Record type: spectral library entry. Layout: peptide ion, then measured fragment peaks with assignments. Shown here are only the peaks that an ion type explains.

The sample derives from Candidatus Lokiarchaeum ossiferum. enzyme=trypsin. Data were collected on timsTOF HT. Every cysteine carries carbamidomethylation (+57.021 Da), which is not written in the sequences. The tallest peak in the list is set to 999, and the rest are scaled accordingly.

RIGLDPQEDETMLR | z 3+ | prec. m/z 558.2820
327.211 : 47 b3 | 419.241 : 54 y3 | 440.295 : 114 b4 | 502.231 : 61 y8-H2O(2+) | 520.290 : 129 y4 | 538.294 : 144 b5-NH3 | 551.242 : 58 y9-NH3(2+) | 551.746 : 58 y9-NH3(2+) M+1 | 555.325 : 999 b5 | 619.286 : 44 b11-NH3(2+)
631.323 : 40 y5-H2O | 649.328 : 44 y5 | 764.358 : 336 y6 | 780.436 : 134 b7 | 875.392 : 54 y7-H2O | 893.404 : 120 y7 | 1021.469 : 59 y8 | 1024.503 : 76 b9
Match probability: 99%

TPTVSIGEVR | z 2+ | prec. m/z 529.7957
287.174 : 26 y5(2+) | 381.210 : 56 b4-H2O | 387.186 : 25 int(SIGE) | 399.222 : 72 b4 | 421.740 : 79 y8-H2O(2+) | 443.229 : 50 y4-NH3 | 460.251 : 200 y4 | 470.265 : 54 y9-H2O(2+) | 479.272 : 290 y9(2+) | 486.256 : 61 b5
520.789 : 32 precursor-H2O(2+) | 573.334 : 279 y5 | 581.331 : 37 b6-H2O | 642.363 : 24 y6-H2O | 660.368 : 999 y6 | 759.435 : 376 y7 | 842.478 : 27 y8-H2O | 860.482 : 525 y8 | 957.544 : 43 y9
Match probability: 99%

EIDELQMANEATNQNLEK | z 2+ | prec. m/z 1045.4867
469.195 : 372 b4-H2O | 487.200 : 266 b4 | 503.288 : 252 y4 | 631.331 : 237 y5 | 710.347 : 999 b6-H2O | 728.351 : 397 b6 | 745.389 : 397 y6 | 846.445 : 419 y7 | 917.486 : 244 y8 | 1036.980 : 809 precursor-NH3(2+)
1160.541 : 292 y10 | 1231.600 : 492 y11 | 1569.706 : 361 b14-H2O
Match probability: 99%

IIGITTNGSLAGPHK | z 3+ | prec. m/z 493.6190
355.209 : 129 y7(2+) | 363.178 : 149 int(AGPH) | 372.188 : 150 int(NGSL) | 438.244 : 272 y4 | 491.264 : 119 y10(2+) | 509.286 : 468 y5 | 622.366 : 570 y6 | 626.828 : 187 y13(2+) | 709.391 : 259 y7 | 766.418 : 999 y8
770.450 : 122 b8 | 863.437 : 144 y9-NH3 | 880.459 : 536 y9 | 981.505 : 217 y10 | 1064.548 : 145 y11-H2O | 1082.563 : 656 y11
Match probability: 99%